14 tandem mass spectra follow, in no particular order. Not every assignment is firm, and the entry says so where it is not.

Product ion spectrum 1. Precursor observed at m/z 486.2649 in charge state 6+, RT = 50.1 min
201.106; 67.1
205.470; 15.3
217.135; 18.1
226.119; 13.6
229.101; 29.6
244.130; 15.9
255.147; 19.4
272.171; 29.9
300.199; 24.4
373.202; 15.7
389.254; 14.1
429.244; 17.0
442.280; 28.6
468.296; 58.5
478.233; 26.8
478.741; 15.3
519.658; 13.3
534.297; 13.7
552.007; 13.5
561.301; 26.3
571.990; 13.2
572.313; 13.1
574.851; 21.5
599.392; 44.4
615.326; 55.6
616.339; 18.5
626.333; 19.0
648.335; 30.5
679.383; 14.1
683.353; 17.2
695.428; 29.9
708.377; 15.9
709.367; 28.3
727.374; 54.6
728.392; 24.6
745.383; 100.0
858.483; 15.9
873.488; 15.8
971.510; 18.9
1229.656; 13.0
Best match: PMPSRPSTTPFIDKKPTSAKPSSTTPR
Est. probability: 0.90
Intensity explained: 54% | From protein: Microtubule-associated protein 4 (MAP4, P27816) | Observed mass: 2911.546 Da | Residues whose order the peaks leave open: P1-M2, P3-T9, P10-F11, D13-K14, P16-A19, S23-T25, P26-R27
Explained peaks: y(7) = 745.38; a(2) = 201.11; y(12)^2 = 615.33; y(7)-H2O = 727.37; y(6) = 648.34; y(2) = 272.17; b(2) = 229.10; b(9)^2 = 478.23; y(5) = 561.30; y(2)-NH3 = 255.15; internal PSRPST = 626.33; internal DK = 244.13; y(8) = 873.49; y(7)^2 = 373.20; y(13)^2 = 679.38; y(15)^3 = 534.30; y(16)^3 = 571.99; y(12) = 1229.66

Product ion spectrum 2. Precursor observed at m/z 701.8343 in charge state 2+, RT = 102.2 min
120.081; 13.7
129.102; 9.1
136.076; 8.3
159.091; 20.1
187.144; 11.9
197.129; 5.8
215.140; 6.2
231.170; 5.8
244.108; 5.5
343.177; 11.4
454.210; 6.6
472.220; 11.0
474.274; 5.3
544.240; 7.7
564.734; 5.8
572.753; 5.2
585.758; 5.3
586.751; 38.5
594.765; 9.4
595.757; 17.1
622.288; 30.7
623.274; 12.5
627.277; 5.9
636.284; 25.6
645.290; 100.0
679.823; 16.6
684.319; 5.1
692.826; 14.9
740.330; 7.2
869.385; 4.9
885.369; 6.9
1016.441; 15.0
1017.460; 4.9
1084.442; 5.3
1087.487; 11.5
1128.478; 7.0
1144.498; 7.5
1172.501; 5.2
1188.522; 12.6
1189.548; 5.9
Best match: LTTAFEEVWGVI plus a calcium ion in place of two protons (+37.947 Da), site not determined
Est. probability: 0.90
From protein: Ribosomal RNA small subunit methyltransferase NEP1 (EMG1, Q92979) | Observed mass: 1401.654 Da
Explained peaks: immonium W = 159.09; y(8) = 1016.44; parent-H2O^2 = 692.83; immonium F = 120.08; y(10) = 1188.52; a(2) = 187.14; y(9) = 1087.49; internal VWG = 343.18; a(10) = 1144.50; y(6) = 740.33; b(2) = 215.14; y(2) = 231.17; b(2)-H2O = 197.13; y(4) = 474.27; b(10) = 1172.50; y(7) = 869.39

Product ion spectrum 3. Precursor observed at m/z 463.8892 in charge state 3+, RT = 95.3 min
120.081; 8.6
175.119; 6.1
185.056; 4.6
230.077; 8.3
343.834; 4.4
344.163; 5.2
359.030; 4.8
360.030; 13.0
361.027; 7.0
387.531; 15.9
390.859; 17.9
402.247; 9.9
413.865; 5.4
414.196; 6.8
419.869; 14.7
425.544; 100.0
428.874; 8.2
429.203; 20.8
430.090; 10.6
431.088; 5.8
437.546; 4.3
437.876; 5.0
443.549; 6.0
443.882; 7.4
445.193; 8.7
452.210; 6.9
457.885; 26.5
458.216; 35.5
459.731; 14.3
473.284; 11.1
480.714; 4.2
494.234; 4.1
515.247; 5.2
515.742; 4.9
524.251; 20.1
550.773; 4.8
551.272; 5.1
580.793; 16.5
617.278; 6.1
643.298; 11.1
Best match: DNLEFFLAGIGR + a calcium ion in place of two protons (+37.947 Da) (site open)
Est. probability: 0.40
Other contenders: another sequence or form (0.60)
Observed mass: 1388.646 Da
Explained peaks: y(11)^3 = 425.54; parent-NH3^3 = 458.22; parent-H2O^3 = 457.89; y(9)^2 = 524.25; y(10)^2 = 580.79; y(10)^3 = 387.53; y(5) = 473.28; y(4) = 402.25; immonium F = 120.08; b(2) = 230.08; y(1) = 175.12; y(9)-H2O^2 = 515.25; y(9)-NH3^2 = 515.74

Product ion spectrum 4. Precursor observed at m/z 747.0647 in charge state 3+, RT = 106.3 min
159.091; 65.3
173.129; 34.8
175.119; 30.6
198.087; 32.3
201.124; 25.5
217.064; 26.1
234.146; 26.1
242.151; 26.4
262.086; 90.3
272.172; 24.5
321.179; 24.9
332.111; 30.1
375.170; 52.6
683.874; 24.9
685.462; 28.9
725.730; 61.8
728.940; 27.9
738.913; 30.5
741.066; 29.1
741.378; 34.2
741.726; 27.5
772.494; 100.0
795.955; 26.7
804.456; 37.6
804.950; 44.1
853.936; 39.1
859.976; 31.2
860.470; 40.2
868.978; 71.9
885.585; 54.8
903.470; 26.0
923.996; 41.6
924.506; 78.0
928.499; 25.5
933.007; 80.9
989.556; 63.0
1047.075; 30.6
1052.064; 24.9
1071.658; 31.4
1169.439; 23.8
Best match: unknown
Observed mass: 2238.172 Da

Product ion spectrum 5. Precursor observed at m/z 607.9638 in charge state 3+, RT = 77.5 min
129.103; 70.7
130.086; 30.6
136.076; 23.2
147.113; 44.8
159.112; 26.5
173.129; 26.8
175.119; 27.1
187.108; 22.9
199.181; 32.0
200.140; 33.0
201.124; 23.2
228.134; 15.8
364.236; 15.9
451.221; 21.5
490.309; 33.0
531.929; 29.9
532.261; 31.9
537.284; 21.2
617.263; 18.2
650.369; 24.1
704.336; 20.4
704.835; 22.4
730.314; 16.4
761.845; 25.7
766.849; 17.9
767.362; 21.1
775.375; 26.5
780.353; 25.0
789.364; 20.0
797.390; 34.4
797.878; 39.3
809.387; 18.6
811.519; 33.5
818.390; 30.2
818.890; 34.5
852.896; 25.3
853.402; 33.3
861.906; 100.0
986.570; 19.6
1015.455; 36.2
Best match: VSLDVNHFAPDELTVK with a calcium ion in place of two protons (+37.947 Da) (unlocalised)
Est. probability: 0.40
Other contenders: another sequence or form (0.60)
Observed mass: 1820.870 Da
Explained peaks: y(15)^2 = 861.91; y(1)-H2O = 129.10; y(1) = 147.11; y(14)^2+i = 818.89; y(15)-H2O^2+i = 853.40; b(10)-NH3^2 = 532.26; y(1)-NH3 = 130.09; y(14)^2 = 818.39; a(2) = 159.11; y(13)^2 = 761.85; y(15)-H2O^2 = 852.90; b(2) = 187.11; y(12)^2+i = 704.84; y(12)^2 = 704.34; y(14)-H2O^2 = 809.39; b(11)^2 = 617.26

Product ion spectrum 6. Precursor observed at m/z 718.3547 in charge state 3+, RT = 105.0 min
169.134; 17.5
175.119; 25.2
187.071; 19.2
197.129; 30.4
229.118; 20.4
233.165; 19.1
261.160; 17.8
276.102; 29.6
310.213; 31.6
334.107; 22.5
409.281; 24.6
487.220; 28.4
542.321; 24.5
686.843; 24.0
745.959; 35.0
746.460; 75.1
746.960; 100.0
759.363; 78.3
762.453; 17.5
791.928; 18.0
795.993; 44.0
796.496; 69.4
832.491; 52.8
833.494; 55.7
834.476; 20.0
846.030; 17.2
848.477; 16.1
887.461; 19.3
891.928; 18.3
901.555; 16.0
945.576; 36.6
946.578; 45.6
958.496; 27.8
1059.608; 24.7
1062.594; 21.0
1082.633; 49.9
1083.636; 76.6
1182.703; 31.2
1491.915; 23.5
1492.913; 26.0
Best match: [-18.0106]-EFLDFFWDIAKPEQETR
Est. probability: 0.35
Other contenders: another sequence or form (0.65)
Observed mass: 2152.042 Da
Explained peaks: y(6) = 759.36; b(4) = 487.22; y(8) = 958.50; y(1) = 175.12; y(11)^2 = 686.84; y(7) = 887.46

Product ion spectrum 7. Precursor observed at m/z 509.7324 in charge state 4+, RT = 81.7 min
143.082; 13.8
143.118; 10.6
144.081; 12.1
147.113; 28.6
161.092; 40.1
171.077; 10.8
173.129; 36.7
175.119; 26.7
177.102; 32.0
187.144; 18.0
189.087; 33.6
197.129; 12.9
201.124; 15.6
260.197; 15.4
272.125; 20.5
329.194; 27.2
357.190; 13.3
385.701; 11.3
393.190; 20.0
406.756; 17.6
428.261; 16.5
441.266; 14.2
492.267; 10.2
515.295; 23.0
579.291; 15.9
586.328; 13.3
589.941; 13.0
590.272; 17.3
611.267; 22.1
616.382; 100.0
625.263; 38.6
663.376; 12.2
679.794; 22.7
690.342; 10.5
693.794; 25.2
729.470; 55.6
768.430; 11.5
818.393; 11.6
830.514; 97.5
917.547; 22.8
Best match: GFGFITFTNPEHASVAM[+15.9949]R plus a calcium ion in place of two protons (+37.947 Da), site not determined
Est. probability: 0.40
Other contenders: another sequence or form (0.60)
Observed mass: 2034.900 Da
Explained peaks: a(2) = 177.10; y(3)-CH4SO = 329.19; y(1) = 175.12; b(12)^2 = 693.79; y(5)-CH4SO = 515.30; y(16)^3 = 611.27; y(3) = 393.19; y(4)-CH4SO = 428.26; y(5) = 579.29; y(6)-CH4SO = 586.33; y(4) = 492.27

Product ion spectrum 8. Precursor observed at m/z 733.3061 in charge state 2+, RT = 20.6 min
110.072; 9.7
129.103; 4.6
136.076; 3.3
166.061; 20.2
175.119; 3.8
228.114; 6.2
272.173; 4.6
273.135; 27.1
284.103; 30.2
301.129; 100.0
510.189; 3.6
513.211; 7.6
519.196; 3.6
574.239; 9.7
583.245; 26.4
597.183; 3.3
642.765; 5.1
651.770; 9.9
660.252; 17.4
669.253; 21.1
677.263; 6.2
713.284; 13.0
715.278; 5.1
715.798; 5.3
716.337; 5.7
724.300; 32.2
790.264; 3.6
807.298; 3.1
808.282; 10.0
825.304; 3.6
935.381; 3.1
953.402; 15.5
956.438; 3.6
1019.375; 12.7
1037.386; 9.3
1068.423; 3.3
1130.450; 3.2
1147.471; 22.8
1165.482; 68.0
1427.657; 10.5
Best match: YHPDKNPNEGEK with a calcium ion in place of two protons (+37.947 Da); the site is not settled
Est. probability: 0.90
From protein: DnaJ homolog subfamily A member 1 (DNAJA1, P31689) | Observed mass: 1464.598 Da
Explained peaks: b(2) = 301.13; y(10) = 1165.48; parent-H2O^2 = 724.30; a(2) = 273.14; y(10)^2 = 583.25; y(10)-H2O = 1147.47; b(11)^2 = 660.25; y(8) = 953.40; y(7)-NH3 = 808.28; y(11)^2 = 651.77; immonium H = 110.07; y(10)-H2O^2 = 574.24; b(4) = 513.21; y(11)-H2O^2 = 642.77; y(1)-H2O = 129.10; y(7) = 825.30; immonium Y = 136.08; y(9) = 1068.42; y(5)-NH3 = 597.18; y(7)-H2O = 807.30; y(8)-H2O = 935.38

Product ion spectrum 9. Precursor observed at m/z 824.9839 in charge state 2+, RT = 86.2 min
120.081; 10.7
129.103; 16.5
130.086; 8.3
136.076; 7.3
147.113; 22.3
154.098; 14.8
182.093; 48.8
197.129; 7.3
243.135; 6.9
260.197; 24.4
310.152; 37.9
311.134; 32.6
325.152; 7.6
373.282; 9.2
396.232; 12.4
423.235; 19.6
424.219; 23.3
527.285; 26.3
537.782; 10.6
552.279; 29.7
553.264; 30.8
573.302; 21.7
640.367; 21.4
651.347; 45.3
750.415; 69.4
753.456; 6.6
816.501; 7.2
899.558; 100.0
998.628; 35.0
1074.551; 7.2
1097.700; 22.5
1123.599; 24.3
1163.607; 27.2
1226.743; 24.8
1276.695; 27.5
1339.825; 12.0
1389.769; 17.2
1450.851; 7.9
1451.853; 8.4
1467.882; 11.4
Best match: unknown
Observed mass: 1647.953 Da

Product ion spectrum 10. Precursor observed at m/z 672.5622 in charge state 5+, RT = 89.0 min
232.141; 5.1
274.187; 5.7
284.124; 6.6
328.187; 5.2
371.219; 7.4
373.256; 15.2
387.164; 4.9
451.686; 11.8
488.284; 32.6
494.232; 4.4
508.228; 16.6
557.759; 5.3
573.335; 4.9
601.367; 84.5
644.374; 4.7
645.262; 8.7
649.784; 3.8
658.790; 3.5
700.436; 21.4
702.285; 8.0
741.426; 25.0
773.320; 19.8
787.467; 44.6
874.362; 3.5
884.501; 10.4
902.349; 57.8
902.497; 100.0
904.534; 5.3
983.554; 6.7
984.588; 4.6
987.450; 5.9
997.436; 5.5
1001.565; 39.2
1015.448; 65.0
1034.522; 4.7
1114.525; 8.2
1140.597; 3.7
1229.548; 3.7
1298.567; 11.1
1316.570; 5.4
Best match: unidentified
Observed mass: 3357.775 Da

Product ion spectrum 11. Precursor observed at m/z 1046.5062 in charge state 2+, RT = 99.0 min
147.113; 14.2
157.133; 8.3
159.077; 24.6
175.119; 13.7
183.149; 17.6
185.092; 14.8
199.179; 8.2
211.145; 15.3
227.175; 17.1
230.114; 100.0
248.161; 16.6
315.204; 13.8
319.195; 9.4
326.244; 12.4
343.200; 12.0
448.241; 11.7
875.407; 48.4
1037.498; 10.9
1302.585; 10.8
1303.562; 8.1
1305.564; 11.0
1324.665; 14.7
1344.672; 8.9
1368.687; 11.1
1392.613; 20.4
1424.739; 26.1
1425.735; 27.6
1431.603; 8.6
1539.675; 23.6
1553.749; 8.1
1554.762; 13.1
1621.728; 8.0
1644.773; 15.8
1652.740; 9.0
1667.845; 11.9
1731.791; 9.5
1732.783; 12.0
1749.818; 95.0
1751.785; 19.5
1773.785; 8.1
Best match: SAALPIFSSFVSNWDEATK and a sodium ion in place of a proton (+21.982 Da), position not fixed by the fragments
Est. probability: 0.90
From protein: Ribosomal L1 domain-containing protein 1 (RSL1D1, O76021) | Observed mass: 2090.998 Da
Explained peaks: b(3) = 230.11; y(15) = 1749.82; y(15)^2 = 875.41; b(2) = 159.08; y(13) = 1539.68; y(12) = 1392.61; internal LP-CO = 183.15; y(2) = 248.16; b(15) = 1644.77; internal LP = 211.15; y(1) = 147.11; a(4) = 315.20; b(4) = 343.20; y(15)-NH3 = 1732.78; y(4) = 448.24; y(11) = 1305.56; parent-H2O^2 = 1037.50; y(15)-H2O = 1731.79; y(3) = 319.20; y(14) = 1652.74; b(16) = 1773.79

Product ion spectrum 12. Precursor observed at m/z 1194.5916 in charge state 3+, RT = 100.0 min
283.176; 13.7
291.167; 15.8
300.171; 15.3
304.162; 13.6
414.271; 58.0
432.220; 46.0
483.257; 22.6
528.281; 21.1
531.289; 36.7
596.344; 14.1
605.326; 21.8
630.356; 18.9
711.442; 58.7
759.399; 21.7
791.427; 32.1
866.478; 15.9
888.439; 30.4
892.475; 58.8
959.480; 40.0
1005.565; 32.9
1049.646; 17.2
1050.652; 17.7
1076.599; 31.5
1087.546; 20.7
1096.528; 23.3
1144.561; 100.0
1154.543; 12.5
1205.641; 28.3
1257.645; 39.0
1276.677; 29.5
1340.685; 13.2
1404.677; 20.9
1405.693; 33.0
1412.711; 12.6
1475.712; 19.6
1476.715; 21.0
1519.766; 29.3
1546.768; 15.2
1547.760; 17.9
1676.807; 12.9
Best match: ASGATILSTLANLEGEETFEAAM[+15.9949]LGQAEEVVQER isolated at M+1
Est. probability: 0.85
Other contenders: another sequence or form (0.15)
Intensity explained: 46% | From protein: T-complex protein 1 subunit alpha (TCP1, P17987) | Observed mass: 3580.753 Da (M+1 peak) | Residues whose order the peaks leave open: A1-E20, E33-R34
Explained peaks: y(10) = 1144.56; y(3) = 432.22; y(8) = 959.48; y(11) = 1257.65; y(4) = 531.29; y(7) = 888.44; b(6)-H2O = 483.26; y(6) = 759.40; y(13)+i = 1476.72; y(12) = 1404.68; y(9) = 1087.55; y(13) = 1475.71; y(5) = 630.36; y(14)+i = 1547.76; y(14) = 1546.77; b(7)-H2O = 596.34; y(2) = 304.16; y(12)-CH4SO = 1340.69

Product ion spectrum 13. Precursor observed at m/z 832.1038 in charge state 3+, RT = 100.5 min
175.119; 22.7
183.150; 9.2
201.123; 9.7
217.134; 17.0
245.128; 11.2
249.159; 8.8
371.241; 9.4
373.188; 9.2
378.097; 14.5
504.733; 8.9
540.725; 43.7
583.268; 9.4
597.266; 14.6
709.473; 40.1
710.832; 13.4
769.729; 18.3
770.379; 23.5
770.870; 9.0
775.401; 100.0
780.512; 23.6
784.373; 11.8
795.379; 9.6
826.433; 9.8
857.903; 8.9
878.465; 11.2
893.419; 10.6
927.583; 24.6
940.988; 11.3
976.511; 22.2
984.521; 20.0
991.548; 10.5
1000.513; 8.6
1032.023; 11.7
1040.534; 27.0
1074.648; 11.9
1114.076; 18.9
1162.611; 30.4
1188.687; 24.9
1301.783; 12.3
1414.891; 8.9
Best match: GLPFQANAQDIINFFAPLKPVR with a calcium ion in place of two protons (+37.947 Da); the site is not settled
Est. probability: 0.90
From protein: G-rich sequence factor 1 (GRSF1, Q12849) | Observed mass: 2493.290 Da
Explained peaks: y(20)^3 = 775.40; y(6) = 709.47; y(20)^2 = 1162.61; y(18)^2 = 1040.53; y(10) = 1188.69; y(8) = 927.58; y(7) = 780.51; y(1) = 175.12; y(17)^2 = 976.51; y(19)^2 = 1114.08; internal PF-CO = 217.13; y(11) = 1301.78; y(9) = 1074.65; y(18)-NH3^2 = 1032.02; y(16)^2 = 940.99; internal PF = 245.13; parent-NH3^3 = 826.43; y(3) = 371.24; internal PFQ = 373.19

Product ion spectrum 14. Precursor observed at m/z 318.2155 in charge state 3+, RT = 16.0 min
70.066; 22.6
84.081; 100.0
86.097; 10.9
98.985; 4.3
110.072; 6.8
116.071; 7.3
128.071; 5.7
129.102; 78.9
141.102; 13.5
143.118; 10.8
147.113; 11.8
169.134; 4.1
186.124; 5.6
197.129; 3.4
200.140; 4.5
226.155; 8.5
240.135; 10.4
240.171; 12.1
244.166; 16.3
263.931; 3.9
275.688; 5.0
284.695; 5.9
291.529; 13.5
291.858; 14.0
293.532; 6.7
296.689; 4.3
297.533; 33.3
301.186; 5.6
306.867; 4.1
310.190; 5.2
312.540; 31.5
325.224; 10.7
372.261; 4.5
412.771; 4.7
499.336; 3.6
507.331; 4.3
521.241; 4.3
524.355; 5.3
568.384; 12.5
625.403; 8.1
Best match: [+57.0215]-KAKPVKPK
Est. probability: 0.55
Other contenders: another sequence or form (0.45)
Observed mass: 951.625 Da
Explained peaks: immonium K-NH3 = 84.08; y(1)-H2O = 129.10; parent-NH3^3 = 312.54; immonium P = 70.07; y(2) = 244.17; y(5) = 568.38; y(1) = 147.11; internal KPV = 325.22; b(2)-NH3 = 240.14; y(2)-H2O = 226.16; y(5)^2 = 284.70; b(1) = 186.12; y(3) = 372.26

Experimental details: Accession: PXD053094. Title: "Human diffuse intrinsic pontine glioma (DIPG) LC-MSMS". The sample material stems from Homo sapiens. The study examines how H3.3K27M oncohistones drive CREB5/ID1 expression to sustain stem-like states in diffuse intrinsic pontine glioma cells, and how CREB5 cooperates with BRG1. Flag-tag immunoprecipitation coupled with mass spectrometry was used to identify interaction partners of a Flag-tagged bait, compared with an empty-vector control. Conditions of this sample: material: anti-Flag immunoprecipitate from whole-cell lysate; extract: Flag affinity pull-down, SDS-PAGE gel bands. Protein cleavage by trypsin. Note that the data were acquired on Q Exactive HF with HCD fragmentation.